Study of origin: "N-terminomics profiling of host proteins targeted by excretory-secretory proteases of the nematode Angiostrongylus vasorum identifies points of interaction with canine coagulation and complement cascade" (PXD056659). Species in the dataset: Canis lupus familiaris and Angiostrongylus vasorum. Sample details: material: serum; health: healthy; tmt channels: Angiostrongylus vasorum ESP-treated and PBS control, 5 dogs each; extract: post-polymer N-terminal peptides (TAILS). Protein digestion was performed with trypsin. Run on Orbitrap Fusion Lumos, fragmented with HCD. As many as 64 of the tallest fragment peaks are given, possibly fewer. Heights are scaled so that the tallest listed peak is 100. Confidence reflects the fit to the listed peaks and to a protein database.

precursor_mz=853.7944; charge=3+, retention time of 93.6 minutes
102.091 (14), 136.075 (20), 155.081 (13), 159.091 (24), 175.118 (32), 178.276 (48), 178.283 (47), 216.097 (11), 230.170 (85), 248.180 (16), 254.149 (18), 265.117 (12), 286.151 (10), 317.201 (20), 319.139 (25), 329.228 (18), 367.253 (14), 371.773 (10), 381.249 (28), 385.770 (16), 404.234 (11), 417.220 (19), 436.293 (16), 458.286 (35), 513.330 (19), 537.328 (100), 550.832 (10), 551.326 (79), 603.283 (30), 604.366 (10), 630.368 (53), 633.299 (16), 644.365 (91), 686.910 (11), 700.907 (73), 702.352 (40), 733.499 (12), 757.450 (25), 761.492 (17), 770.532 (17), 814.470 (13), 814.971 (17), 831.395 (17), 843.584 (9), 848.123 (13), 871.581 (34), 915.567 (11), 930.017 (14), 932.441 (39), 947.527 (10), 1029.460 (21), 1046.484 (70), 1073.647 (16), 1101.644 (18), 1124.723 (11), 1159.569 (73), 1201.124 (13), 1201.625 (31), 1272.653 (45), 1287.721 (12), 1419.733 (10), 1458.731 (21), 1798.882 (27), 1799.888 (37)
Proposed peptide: (tmt)-SSK(tmt)PGWWLLNTEVGENQR
Probability correct: 0.99
Modified residues: a TMT 6/10/11-plex tag on the N-terminus and a TMT 6/10/11-plex tag on K3 | Share of listed intensity explained: 63% | Backbone bonds with an ion: 14 of 17 | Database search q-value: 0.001
What each peak is: {"int. PG": 155.081, "imm(W)": 159.091, "y1": 175.118, "int. NT": 216.097, "whole tag": 230.170, "y2-NH3": 286.151, "b1": 317.201, "b3++": 381.249, "b2": 404.234, "y3": 417.220, "b5++": 458.286, "b6++": 551.326, "y5": 603.283, "b7++": 644.365, "b8++": 700.907, "y6": 702.352, "a3": 733.499, "b9++": 757.450, "b3": 761.492, "b10++": 814.470, "b10++ isotope": 814.971, "y7": 831.395, "precursor-NH3+++": 848.123, "b5": 915.567, "y8": 932.441, "y9-NH3": 1029.460, "y9": 1046.484, "a6": 1073.647, "b6": 1101.644, "y10": 1159.569, "y11": 1272.653, "b7": 1287.721, "y12": 1458.731, "y15": 1798.882, "y15 isotope": 1799.888}